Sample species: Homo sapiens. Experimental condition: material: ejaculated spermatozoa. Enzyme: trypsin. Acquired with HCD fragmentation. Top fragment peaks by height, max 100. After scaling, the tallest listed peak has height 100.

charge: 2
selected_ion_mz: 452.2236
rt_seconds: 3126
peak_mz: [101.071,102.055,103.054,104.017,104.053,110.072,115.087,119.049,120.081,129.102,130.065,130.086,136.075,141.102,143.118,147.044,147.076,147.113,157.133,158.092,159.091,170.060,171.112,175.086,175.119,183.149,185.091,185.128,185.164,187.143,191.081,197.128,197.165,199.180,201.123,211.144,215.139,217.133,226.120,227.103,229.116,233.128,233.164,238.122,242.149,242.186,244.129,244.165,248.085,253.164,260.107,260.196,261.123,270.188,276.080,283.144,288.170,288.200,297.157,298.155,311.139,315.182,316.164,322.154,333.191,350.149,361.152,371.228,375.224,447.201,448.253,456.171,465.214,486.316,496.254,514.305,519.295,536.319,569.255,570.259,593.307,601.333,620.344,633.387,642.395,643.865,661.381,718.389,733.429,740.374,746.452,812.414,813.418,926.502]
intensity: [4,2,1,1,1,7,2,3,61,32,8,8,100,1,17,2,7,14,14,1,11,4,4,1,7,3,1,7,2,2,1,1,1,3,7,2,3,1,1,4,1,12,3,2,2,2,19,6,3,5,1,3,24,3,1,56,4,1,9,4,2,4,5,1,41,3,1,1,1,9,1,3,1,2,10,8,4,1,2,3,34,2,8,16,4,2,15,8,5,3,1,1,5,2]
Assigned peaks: y1 147.113 | y2 333.191 | y3 496.254 | y4 593.307 | y4^2 297.157 | y5 740.374 | b2 311.139 | y1-H2O 129.102 | y1-NH3 130.086 | y2-H2O 315.182 | y2-NH3 316.164 | a2 283.144 | internal-PY-CO 233.128 | internal-PY 261.123 | internal-YW-CO 322.154 | internal-YW 350.149 | internal-PYW 447.201 | immonium F 120.081 | immonium Y 136.075 | immonium W 159.091
Best match: YFPYWK
Estimated probability: 0.98
Formula: C49H58N8O9
Precursor mass error: -0.0 ppm
Intensity explained: 61%
Bond coverage: 5 of 5
From protein: Doublecortin domain-containing protein 2C (DCDC2C, A8MYV0)
Residues: 213-218
Taxon: Homo sapiens